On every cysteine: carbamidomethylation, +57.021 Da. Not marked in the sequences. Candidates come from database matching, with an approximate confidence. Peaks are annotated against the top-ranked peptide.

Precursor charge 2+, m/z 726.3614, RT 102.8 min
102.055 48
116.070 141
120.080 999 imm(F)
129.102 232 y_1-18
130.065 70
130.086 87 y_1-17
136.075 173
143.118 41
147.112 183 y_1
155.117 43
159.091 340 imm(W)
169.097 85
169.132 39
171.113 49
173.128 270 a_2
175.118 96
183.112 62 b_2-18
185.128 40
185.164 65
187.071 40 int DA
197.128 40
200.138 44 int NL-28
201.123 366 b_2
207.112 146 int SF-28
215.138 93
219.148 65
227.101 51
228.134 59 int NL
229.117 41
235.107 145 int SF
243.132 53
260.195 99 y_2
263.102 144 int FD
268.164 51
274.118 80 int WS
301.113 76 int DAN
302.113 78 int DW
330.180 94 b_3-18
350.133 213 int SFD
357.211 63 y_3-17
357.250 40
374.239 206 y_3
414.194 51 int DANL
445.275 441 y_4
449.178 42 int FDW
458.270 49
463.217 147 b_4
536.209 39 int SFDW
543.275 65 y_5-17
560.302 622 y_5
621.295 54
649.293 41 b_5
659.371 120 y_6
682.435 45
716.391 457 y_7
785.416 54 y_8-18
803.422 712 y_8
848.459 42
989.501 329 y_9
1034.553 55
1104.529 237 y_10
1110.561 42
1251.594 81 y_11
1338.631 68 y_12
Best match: LSFDWSGVDANLK (very high)
Modified residues: none | Calculated mass: 1450.7092 Da | Mass error: -0.7 ppm | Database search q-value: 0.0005 | Precursor neutral mass: 1450.708 Da

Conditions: The peptides result from digestion with trypsin. Instrument and fragmentation method: Q Exactive Plus, HCD.